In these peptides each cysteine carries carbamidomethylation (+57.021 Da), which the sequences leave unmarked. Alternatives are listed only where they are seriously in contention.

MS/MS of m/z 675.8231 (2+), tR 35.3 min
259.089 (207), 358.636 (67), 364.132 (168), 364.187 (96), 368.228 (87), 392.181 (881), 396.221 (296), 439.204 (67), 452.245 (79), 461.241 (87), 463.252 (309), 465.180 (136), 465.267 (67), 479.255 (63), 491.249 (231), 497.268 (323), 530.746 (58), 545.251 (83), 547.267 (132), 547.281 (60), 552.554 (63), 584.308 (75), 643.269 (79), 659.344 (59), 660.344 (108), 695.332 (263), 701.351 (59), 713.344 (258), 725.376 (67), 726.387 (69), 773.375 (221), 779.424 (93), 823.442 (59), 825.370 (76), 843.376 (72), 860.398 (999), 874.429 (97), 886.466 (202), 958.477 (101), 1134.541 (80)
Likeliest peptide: LDYVPANITSEE (confidence 99%)
Mass error: -2.5 ppm | Share of listed intensity explained: 64% | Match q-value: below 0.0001 | Source protein: Glucose-6-phosphate 1-dehydrogenase (zwf, A0A0H3C940) | Measured neutral mass: 1349.632 Da
Fragment annotation:
y8 860.398
b3 392.181
internal-PANIT 497.268
a4 463.252
internal-PANI 396.221
b4 491.249
b7 773.375
y2-H2O 259.089
b8 886.466
y3 364.132
y4 465.180
a3 364.187
y8-NH3 843.376
b6 659.344

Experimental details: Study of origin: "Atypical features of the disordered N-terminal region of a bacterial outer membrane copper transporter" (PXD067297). Sample origin: Caulobacter vibrioides NA1000. Proteolysis was carried out with trypsin. Source instrument: timsTOF Pro.